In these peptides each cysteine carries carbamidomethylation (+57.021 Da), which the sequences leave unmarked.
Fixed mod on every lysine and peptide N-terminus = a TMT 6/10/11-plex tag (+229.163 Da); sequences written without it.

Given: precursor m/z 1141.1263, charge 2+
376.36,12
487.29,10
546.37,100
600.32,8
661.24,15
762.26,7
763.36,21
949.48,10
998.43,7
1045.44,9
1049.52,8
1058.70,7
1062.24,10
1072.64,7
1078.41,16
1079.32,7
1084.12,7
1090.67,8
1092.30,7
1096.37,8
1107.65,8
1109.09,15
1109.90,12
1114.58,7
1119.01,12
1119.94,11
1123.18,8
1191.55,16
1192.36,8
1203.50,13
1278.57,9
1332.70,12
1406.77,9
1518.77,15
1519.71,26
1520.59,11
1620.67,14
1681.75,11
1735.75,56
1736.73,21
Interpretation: EQLYWELSQLTN(+0.98)GIK, 99%
Molecular formula: C99[13C]8H167N21[15N]2O31 | Calculated monoisotopic mass: 2280.2407 Da | Error: -1.2 ppm | Intensity explained: 77% | Cleavages seen: 12 of 14 | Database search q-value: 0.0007 | Organism: Homo sapiens | Precursor neutral mass: 2280.238 Da | Order not shown by the fragments: E1-Q2, G13-I14
Assignments:
376.36,12 "y(1)"
487.29,10 "b(2)"
546.37,100 "y(3)"
600.32,8 "b(3)"
661.24,15 "y(4)"
762.26,7 "y(5)"
763.36,21 "b(4)"
949.48,10 "b(5)"
998.43,7 "unknown"
1045.44,9 "unknown"
1049.52,8 "unknown"
1058.70,7 "unknown"
1062.24,10 "unknown"
1072.64,7 "y(8)-H2O"
1078.41,16 "b(6)"
1079.32,7 "b(6) M+1"
1084.12,7 "unknown"
1090.67,8 "y(8)"
1092.30,7 "unknown"
1096.37,8 "unknown"
1107.65,8 "unknown"
1109.09,15 "unknown"
1109.90,12 "unknown"
1114.58,7 "unknown"
1119.01,12 "unknown"
1119.94,11 "unknown"
1123.18,8 "unknown"
1191.55,16 "b(7)"
1192.36,8 "b(7) M+1"
1203.50,13 "y(9)"
1278.57,9 "b(8)"
1332.70,12 "y(10)"
1406.77,9 "b(9)"
1518.77,15 "y(11)"
1519.71,26 "b(10)"
1520.59,11 "b(10) M+1"
1620.67,14 "b(11)"
1681.75,11 "y(12)"
1735.75,56 "b(12)"
1736.73,21 "b(12) M+1"

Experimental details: The material is from Homo sapiens. Sample conditions: material: bronchoalveolar lavage fluid supernatant; mixed groups: active TB pretreatment and end of treatment in one TMT set; extract: albumin and IgG depleted, C18 StageTip fractionated peptides; fraction: fraction 5. The digestion used trypsin. Spectra from Orbitrap Fusion Lumos, fragmentation method CID. MS2 resolution: low (0.5 m/z tolerance).